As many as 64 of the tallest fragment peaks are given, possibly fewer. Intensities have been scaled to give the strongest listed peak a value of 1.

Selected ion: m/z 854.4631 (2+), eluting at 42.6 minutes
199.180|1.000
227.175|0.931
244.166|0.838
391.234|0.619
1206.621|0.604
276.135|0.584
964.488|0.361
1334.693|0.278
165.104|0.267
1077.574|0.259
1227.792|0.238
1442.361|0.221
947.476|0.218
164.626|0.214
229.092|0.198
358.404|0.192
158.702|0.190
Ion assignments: 199.18 [a2], 227.18 [b2], 244.17 [y2], 391.23 [y3], 1206.62 [y10], 276.14 [int(FQ)], 964.49 [y8], 1334.69 [y11], 1077.57 [y9], 947.48 [y8-NH3]
ID: LLFQELQTMNVFPK
Match confidence: secure
Not ruled out: n/a
Modified residues: none
Molecular formula: C80H126N18O21S
Precursor error: +3.0 ppm
Share of listed intensity explained: 79%
Order not shown by the fragments: Q7-V11, P13-K14

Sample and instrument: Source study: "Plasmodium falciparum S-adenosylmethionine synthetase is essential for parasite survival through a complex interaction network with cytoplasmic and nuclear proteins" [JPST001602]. Recorded for this sample: organism: Plasmodium falciparum; strain: NF54; extract: streptavidin pull-down of biotinylated proteins; method: nanoLC-MS/MS Orbitrap Exploris 480 DDA positive mode. Enzymatic digestion was performed using trypsin. Fragmentation by HCD.